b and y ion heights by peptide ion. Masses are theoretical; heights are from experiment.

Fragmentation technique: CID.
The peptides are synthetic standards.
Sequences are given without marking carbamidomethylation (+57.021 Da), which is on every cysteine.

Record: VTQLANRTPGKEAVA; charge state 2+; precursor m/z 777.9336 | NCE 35
389.203,1 y4
513.303,7 b5
517.298,2 y5
557.304,1 y11 2+
574.320,4 y6
583.836,5 b11 2+
613.846,2 y12 2+
627.346,4 b6
648.357,46 b12 2+
671.372,27 y7
677.875,60 y13 2+
683.875,42 b13 2+
728.399,1 y14 2+
733.410,35 b14 2+
783.447,13 b7
884.495,100 b8
928.521,7 y9
1038.569,11 b10
1042.564,9 y10
1166.664,11 b11
1295.707,4 b12

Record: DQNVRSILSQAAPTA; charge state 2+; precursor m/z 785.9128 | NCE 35
288.155,35 y3
358.136,3 b3
359.193,8 y4
430.230,3 y5
457.204,2 b4
558.288,5 y6
571.302,2 b10 2+
606.820,6 b11 2+
607.349,4 y12 2+
613.305,4 b5
642.339,19 b12 2+
645.320,16 y7
664.370,2 y13 2+
690.865,7 b13 2+
700.337,3 b6
728.399,6 y14 2+
741.389,25 b14 2+
758.404,11 y8
813.421,10 b7
871.488,1 y9
926.505,31 b8
958.520,2 y10
1013.537,10 b9
1114.621,3 y11
1141.596,13 b10
1212.633,21 b11
1213.690,9 y12
1283.670,100 b12

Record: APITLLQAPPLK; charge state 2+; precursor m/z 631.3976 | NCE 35
282.181,2 b3
357.250,2 y3
383.229,2 b4
454.302,100 y4
490.811,2 y9 2+
496.313,6 b5
525.340,12 y5
547.353,1 y10 2+
595.879,3 y11 2+
609.397,9 b6
653.398,10 y6
737.456,11 b7
766.482,19 y7
808.493,65 b8
879.566,7 y8
905.545,1 b9
980.614,12 y9
1093.698,3 y10
1115.682,10 b11

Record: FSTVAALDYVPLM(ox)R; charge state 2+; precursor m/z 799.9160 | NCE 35
435.238,1 y3
506.261,1 b5
532.291,100 y4
577.298,2 b6
631.360,14 y5
632.342,6 y11 2+
682.866,2 y12 2+
690.382,8 b7
726.382,3 y13 2+
909.450,24 y7
968.472,6 b9
1022.534,14 y8
1067.541,33 b10
1093.571,10 y9
1164.594,6 b11

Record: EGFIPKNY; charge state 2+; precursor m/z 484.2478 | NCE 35
182.081,6 y1
187.071,1 b2
334.140,6 b3
393.711,3 b7 2+
419.727,5 y7 2+
424.219,2 y3
447.224,9 b4
521.272,100 y4
634.356,6 y5
781.424,1 y6
786.414,6 b7

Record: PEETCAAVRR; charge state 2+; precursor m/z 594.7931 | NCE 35
175.119,8 y1
227.103,11 b2
331.220,2 y2
356.145,11 b3
366.700,3 y6 2+
417.224,47 y7 2+
430.288,3 y3
457.193,5 b4
481.745,100 y8 2+
501.326,3 y4
507.737,4 b9 2+
546.267,14 y9 2+
572.363,19 y5
617.224,3 b5
688.261,3 b6
732.393,2 y6
759.298,5 b7
833.441,4 y7
858.366,4 b8
962.484,2 y8
1014.467,33 b9

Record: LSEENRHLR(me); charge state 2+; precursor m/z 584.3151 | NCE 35
189.135,35 y1
201.123,8 b2
298.193,3 y4 2+
302.219,22 y2
330.166,8 b3
355.214,100 y5 2+
365.180,3 b6 2+
419.736,89 y6 2+
433.709,21 b7 2+
439.278,68 y3
459.209,8 b4
484.257,24 y7 2+
490.251,69 b8 2+
527.773,35 y8 2+
573.251,3 b5
595.379,3 y4
729.353,41 b6
838.464,3 y6
866.411,37 b7
979.496,98 b8

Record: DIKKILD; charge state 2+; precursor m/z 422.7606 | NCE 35
134.045,1 y1
229.118,5 b2
247.129,3 y2
308.705,4 y5 2+
356.242,5 b6 2+
357.213,3 b3
365.247,100 y6 2+
485.308,1 b4
488.308,8 y4
598.392,5 b5
616.403,29 y5
711.476,2 b6

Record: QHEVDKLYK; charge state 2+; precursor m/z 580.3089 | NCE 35
247.622,17 b4 2+
266.125,9 b2
276.181,3 y4 2+
310.176,13 y2
333.695,2 y5 2+
369.182,3 b6 2+
383.229,3 y6 2+
395.167,13 b3
423.260,15 y3
425.725,1 b7 2+
447.750,3 y7 2+
494.236,6 b4
507.256,27 b8 2+
516.280,69 y8 2+
551.355,100 y4
609.263,19 b5
666.382,23 y5
737.358,5 b6
765.451,28 y6
850.442,3 b7
894.493,68 y7
1013.505,24 b8
1031.552,7 y8

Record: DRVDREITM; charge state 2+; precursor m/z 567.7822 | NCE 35
243.619,1 b4 2+
251.106,4 y2
272.135,2 b2
321.670,2 b5 2+
371.204,3 b3
386.191,6 b6 2+
442.733,3 b7 2+
486.231,13 b4
493.233,6 y4
510.269,100 y8 2+
649.334,13 y5
764.361,2 y6
863.429,5 y7

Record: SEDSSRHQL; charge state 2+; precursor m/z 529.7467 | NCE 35
217.082,8 b2
260.160,5 y2
277.164,1 y4 2+
332.109,3 b3
364.196,15 y6 2+
397.219,3 y3
400.170,3 b7 2+
419.141,4 b4
421.709,25 y7 2+
464.199,100 b8 2+
486.231,14 y8 2+
506.173,10 b5
640.353,3 y5
662.274,5 b6
727.385,6 y6
799.333,23 b7
842.411,13 y7

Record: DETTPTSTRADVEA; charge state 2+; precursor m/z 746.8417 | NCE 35
245.077,4 b2
318.166,6 y3
346.124,4 b3
433.193,3 y4
447.172,10 b4
475.233,1 y9 2+
504.230,3 y5
523.759,19 y10 2+
544.225,6 b5
574.283,10 y11 2+
588.262,4 b11 2+
624.807,14 y12 2+
637.797,14 b12 2+
645.273,9 b6
660.331,12 y6
689.328,11 y13 2+
702.318,74 b13 2+
732.305,5 b7
761.379,8 y7
833.352,3 b8
848.411,12 y8
949.458,4 y9
989.453,6 b9
1046.511,100 y10
1060.491,5 b10
1147.559,9 y11
1175.517,10 b11
1248.607,3 y12
1274.586,34 b12

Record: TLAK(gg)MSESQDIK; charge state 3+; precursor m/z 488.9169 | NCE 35
188.116,1 y3 2+
215.139,10 b2
260.197,5 y2
403.698,2 y7 2+
438.218,2 b7 2+
469.218,3 y8 2+
528.314,1 b4
590.314,9 y5
603.277,7 b10 2+
625.806,100 y10 2+
659.354,2 b5
682.348,2 y11 2+
719.357,2 y6
806.389,2 y7

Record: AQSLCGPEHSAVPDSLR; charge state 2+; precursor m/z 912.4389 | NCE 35
288.203,6 y2
375.235,21 y3
400.219,4 b4
490.262,10 y4
491.259,4 y9 2+
534.232,4 b10 2+
560.250,2 b5
569.751,12 b11 2+
587.315,100 y5
604.307,6 y11 2+
617.271,12 b6
632.818,12 y12 2+
686.383,15 y6
712.833,21 y13 2+
714.324,4 b7
757.420,21 y7
768.841,4 b15 2+
769.375,19 y14 2+
812.891,52 y15 2+
825.383,10 b16 2+
843.367,13 b8
844.452,35 y8
876.920,27 y16 2+
980.425,17 b9
981.511,19 y9
1067.458,19 b10
1110.554,4 y10
1138.495,15 b11
1207.607,31 y11
1237.563,83 b12
1264.628,25 y12
1424.659,13 y13
1449.643,25 b14
1537.743,4 y14
1624.775,4 y15
1649.759,4 b16